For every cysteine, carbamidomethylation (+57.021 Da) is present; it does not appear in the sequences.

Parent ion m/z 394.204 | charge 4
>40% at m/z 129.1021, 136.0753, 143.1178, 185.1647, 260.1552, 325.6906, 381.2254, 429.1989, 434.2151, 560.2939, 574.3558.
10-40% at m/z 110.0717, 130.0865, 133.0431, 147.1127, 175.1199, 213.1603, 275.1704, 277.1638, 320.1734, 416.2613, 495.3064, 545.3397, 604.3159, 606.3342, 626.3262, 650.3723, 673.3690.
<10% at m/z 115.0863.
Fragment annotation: imm H at 110.0717, y1-H2O at 129.1021, y1-NH3 at 130.0865, imm C(cam) at 133.0431, imm Y at 136.0753, y1 at 147.1127, y3 at 275.1704, b2 at 320.1734, y8++ at 429.1989, b3 at 434.2151, b5 at 604.3159, y6 at 626.3262
Putative peptide: YRNIGICAHVDAGK (confidence 99%)
Calculated monoisotopic mass: 1572.7831 Da | Share of listed intensity explained: 37% | Bond coverage: 7 of 13 | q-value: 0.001 | From protein: Elongation factor G 1 (fusA, Q88QN8) | Position in protein: 10-23 | Organism: Pseudomonas putida

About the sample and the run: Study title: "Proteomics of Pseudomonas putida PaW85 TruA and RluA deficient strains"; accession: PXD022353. Origin (species): Pseudomonas putida KT2440. Recorded for this sample: strain: PaW85 (KT2440 isogenic); material: whole cells; genotype: truA deletion; medium: M9 glucose + casamino acids; time: mid-log phase. The digest was prepared with trypsin. The instrument was LTQ Orbitrap XL.